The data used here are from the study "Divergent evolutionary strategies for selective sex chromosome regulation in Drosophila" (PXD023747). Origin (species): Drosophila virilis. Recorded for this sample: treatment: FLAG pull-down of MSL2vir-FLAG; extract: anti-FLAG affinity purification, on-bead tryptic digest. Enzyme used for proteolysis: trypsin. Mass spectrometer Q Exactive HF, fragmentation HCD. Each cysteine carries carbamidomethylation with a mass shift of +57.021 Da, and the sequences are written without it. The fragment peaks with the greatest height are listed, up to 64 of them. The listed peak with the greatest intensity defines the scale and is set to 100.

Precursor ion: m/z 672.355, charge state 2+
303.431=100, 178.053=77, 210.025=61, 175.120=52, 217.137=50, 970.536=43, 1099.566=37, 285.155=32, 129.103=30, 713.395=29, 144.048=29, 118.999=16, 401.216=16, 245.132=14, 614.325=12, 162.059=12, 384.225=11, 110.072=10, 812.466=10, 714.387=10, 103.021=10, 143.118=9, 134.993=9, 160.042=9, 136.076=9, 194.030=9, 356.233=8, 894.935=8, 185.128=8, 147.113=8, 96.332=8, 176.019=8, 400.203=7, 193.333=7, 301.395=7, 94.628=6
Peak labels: y1 (175.12); a2 (217.14); b2 (245.13); y3 (401.22); y5 (614.33); y6 (713.40); y7 (812.47); y9 (970.54); y10 (1099.57)
Top candidate: MLEGTVVNVPER (0.99)
Calculated monoisotopic mass: 1342.6915 Da | Intensity explained: 34% | Residues the ladder does not order: M1-L2, G4-T5, N8-V9, P10-E11